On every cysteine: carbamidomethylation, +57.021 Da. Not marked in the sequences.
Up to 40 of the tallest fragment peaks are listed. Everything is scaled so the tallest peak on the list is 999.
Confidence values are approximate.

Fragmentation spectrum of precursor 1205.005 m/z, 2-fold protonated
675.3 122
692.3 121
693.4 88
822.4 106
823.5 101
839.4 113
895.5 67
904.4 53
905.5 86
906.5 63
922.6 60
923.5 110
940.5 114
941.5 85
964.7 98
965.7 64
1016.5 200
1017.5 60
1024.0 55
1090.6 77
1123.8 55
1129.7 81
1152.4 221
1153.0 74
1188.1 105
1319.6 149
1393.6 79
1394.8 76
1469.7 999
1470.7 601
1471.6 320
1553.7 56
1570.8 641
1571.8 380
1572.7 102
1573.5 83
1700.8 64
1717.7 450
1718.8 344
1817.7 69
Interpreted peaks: 693.4 is y5, 1016.5 is y7, 1129.7 is y8, 1469.7 is y11, 1570.8 is y12, 1717.7 is y13, 692.3 is b6, 839.4 is b7, 940.5 is b8, 1393.6 is b12, 1700.8 is y13-NH3, 822.4 is b7-NH3, 922.6 is b8-H2O, 923.5 is b8-NH3, 675.3 is b6-NH3 or y5-H2O, 941.5 is b8 iso1, 1017.5 is y7 iso1, 1470.7 is y11 iso1, 1571.8 is y12 iso1, 1718.8 is y13 iso1
Possible sequences:
- AYEDNVFTPNEICYQCEEK, fairly high
Intensity explained: 71% | Bond coverage: 6 of 18 | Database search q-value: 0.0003 | Measured neutral mass: 2407.995 Da | Residues the ladder does not order: A1-V6, P9-E11, C13-Y14, Q15-K19

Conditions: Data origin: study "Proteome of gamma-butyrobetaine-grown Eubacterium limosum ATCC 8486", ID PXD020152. Organism of origin: Eubacterium limosum. Cells lysed (RIPA, urea/thiourea), TCA precipitated, reduced, alkylated, trypsin digested; online 2D LC (high-pH C18 in 8 fractions, then low-pH C18) on Orbitrap Fusion, data-dependent MS/MS. Sample details: strain: ATCC 8486; genome: CP019962.1; material: cells; treatment: gamma-butyrobetaine as growth substrate; dose: 50 mM; medium: defined anaerobic low salt medium. The proteins underwent trypsin digestion. Spectrometer: Orbitrap Fusion. Fragment masses are of low resolution, good to about 0.5 m/z.